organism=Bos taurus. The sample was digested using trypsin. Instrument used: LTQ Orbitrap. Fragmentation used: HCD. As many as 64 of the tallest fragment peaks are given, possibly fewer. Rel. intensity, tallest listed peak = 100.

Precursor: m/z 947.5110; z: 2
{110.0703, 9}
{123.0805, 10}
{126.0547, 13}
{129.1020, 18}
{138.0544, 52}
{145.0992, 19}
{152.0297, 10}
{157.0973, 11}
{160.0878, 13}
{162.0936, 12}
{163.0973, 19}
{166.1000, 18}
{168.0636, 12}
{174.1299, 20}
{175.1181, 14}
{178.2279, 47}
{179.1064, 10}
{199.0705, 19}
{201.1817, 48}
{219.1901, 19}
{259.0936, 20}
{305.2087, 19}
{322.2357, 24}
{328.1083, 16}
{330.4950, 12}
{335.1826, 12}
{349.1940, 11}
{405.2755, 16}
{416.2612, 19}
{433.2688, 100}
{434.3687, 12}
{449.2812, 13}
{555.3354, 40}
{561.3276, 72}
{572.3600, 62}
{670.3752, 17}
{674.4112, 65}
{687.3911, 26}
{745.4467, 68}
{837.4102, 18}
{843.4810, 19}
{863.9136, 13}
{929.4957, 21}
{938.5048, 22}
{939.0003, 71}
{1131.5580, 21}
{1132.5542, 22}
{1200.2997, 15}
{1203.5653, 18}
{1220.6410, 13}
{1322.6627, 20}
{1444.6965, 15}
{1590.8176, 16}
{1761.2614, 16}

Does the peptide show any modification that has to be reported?
Yes, the peptide is modified: an iTRAQ 8-plex tag on the N-terminus.

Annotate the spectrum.
y1 (175.1181), tag ion (305.2087), a1 (405.2755), b1 (433.2688), y4-NH3 (555.3354), b2 (561.3276), y4 (572.3600), b3 (674.4112), y5 (687.3911), b4 (745.4467), p-H2O^2+ (938.5048), y9-H2O (1131.5580), y9-H2O M+1 (1132.5542), y10-NH3 (1203.5653)

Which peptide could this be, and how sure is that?
[iTRAQ8plex]-QQLAPYSDDLRQR
Estimated confidence: 0.90

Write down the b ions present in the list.
b1, b2, b3 and b4.